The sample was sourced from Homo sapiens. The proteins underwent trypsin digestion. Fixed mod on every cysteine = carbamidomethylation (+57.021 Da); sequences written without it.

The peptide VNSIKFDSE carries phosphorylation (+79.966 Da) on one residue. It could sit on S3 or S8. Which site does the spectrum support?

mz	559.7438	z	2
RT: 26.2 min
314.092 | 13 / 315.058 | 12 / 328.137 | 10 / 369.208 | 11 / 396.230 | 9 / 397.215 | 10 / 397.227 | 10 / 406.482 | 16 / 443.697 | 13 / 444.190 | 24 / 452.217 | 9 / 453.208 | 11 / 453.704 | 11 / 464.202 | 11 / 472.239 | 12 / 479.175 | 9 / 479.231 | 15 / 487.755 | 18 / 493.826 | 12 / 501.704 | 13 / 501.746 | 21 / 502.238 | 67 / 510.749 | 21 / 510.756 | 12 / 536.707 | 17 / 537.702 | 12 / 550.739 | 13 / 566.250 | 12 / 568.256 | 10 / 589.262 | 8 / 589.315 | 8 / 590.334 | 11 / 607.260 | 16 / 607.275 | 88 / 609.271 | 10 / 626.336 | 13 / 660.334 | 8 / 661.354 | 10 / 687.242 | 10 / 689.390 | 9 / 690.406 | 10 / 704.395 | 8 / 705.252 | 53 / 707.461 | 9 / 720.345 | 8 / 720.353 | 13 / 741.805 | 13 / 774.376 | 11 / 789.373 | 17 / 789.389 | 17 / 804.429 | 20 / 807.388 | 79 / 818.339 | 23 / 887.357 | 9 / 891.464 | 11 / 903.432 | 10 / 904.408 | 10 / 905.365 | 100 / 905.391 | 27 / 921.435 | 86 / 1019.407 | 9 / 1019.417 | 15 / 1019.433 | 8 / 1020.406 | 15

Assigned site S8: VNSIKFDS[Phospho]E. y5 at 705.252, b7 at 804.429 and y6 at 818.339: consistent with S8, not with S3.

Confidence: firm
Peak identities: y2 (315.058), b4-H2O (396.230), b4-NH3 (397.215), y4-H3PO4 (479.175), y8-NH3++ (501.704), precursor-H3PO4++ (510.756), precursor-H2O++ (550.739), y5-H3PO4 (607.275), y5-H2O (687.242), b6 (689.390), y5 (705.252), y6-H3PO4 (720.353), b7 (804.429), y7-H3PO4 (807.388), y6 (818.339), y7-H2O (887.357), y7 (905.365), y8-H3PO4 (921.435), y8 (1019.407)